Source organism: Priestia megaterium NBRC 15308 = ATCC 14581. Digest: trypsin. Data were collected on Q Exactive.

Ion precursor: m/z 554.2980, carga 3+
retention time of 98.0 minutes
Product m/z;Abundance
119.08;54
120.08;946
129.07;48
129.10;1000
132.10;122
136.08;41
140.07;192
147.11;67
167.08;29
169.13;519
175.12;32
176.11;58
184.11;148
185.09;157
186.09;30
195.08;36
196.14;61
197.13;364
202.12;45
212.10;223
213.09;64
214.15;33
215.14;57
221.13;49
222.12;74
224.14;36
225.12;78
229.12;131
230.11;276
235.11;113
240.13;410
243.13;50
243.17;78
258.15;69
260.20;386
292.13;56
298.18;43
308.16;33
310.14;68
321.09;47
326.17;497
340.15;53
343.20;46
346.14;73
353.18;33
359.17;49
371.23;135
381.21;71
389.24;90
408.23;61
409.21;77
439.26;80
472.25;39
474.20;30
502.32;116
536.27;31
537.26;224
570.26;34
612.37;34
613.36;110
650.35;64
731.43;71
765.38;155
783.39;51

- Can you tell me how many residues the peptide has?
  Residues: 14.

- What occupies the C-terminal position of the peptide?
  Leucine or isoleucine (L/I)

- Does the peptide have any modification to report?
  None.

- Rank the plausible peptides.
  QTPVELDFTQIEKI (firm, 99%)

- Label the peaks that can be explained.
  120.08  immonium F
132.10  y1
202.12  a2
212.10  b2-H2O
213.09  b2-NH3
230.11  b2
243.17  y2-NH3
260.20  y2
298.18  int(TPV)
308.16  int(PVE-H2O)
310.14  b3-NH3
326.17  int(PVE)
343.20  int(TQI)
371.23  y3-H2O
389.24  y3
408.23  b4-H2O
409.21  b4-NH3
439.26  int(PVEL)
502.32  y4
537.26  b5-H2O
612.37  y5-H2O
613.36  y5-NH3
650.35  b6-H2O
731.43  y6
765.38  b7-H2O
783.39  b7

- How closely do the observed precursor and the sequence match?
  The expected m/z is 554.2979, making the error +0.1 ppm.